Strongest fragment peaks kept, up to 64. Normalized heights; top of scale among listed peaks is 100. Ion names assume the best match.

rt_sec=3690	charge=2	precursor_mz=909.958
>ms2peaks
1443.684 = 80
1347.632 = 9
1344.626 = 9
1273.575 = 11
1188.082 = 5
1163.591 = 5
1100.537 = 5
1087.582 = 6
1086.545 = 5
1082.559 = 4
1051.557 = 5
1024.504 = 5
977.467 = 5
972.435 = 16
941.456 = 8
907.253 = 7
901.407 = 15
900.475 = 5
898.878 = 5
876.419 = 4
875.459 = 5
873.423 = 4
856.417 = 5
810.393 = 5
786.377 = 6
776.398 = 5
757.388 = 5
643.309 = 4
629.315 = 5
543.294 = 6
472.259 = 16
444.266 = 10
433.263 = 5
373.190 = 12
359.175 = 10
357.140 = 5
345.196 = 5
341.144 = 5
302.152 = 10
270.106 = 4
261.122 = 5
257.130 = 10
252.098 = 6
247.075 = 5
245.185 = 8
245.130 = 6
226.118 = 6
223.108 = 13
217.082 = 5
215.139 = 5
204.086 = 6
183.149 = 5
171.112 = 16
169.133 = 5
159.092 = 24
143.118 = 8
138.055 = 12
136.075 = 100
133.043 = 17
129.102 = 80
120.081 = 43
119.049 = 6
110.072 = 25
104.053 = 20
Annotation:
104.053  M immonium
143.118  a2
171.112  b2
245.185  y2
302.152  b3
359.175  b4
373.190  int(AMGI)
444.266  a5
472.259  b5
543.294  b6
629.315  b14^2
875.459  y8
1443.684  b16
Peptide call: VAMGIAGSDAAKNAADMIL
Posterior probability: 0.99
Other possibilities: none close
Mods: none
Theoretical neutral mass: 1817.9016 Da
Bond coverage: 9 of 18
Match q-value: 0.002
Protein match: Potassium-transporting ATPase alpha chain 1 (Atp4a, Q64436)
Residues: 742-760
Organism: Mus musculus
Residues whose order the peaks leave open: V1-A2, G7-A11, K12-A14, A15-D16

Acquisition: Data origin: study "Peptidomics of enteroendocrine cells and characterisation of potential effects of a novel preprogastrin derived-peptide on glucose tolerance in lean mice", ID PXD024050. Sample source (organism): Mus musculus. Undigested sample; no protease applied. Mass spectrometer: Q Exactive.